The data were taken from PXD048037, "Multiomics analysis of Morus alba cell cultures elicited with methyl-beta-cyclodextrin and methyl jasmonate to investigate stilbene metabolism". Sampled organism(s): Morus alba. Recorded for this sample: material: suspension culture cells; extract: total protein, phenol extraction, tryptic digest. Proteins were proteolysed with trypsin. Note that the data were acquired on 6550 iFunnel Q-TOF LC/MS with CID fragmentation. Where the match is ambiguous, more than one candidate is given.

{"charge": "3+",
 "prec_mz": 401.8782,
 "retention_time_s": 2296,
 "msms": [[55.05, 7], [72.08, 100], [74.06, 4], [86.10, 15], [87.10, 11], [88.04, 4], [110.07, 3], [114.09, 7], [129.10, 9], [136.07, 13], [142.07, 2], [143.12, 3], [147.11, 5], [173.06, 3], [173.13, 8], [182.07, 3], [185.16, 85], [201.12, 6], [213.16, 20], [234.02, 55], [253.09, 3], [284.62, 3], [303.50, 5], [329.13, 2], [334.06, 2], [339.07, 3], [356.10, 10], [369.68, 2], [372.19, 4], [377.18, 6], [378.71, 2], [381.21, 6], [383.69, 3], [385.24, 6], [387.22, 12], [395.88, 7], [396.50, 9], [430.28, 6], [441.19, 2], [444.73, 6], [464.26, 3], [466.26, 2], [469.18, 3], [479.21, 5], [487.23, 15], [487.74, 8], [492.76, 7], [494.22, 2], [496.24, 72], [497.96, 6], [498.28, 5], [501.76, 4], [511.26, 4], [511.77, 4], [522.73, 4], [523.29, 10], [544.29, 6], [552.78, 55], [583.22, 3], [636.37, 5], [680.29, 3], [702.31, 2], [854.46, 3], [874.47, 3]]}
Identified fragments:
72.08,imm. V
74.06,y1 2+
86.10,imm. L/I
88.04,imm. D
110.07,imm. H
129.10,y1-H2O
136.07,imm. Y
147.11,y1
185.16,a2
213.16,b2
253.09,int DH
356.10,int CDH
369.68,b7 2+
378.71,y7-NH3 2+
387.22,y7 2+
395.88,p-H2O 3+
444.73,y8 2+
466.26,y4
469.18,int ICDH
487.23,y9-H2O 2+
496.24,y9 2+
523.29,y5
552.78,y10 2+
636.37,y6
Assignment: VICDHLGYGVK [99%]
Modified residues: none; Chemical formula: C54H86N14O15S; Bond coverage: 8 of 10; Residues the ladder does not order: Y8-V10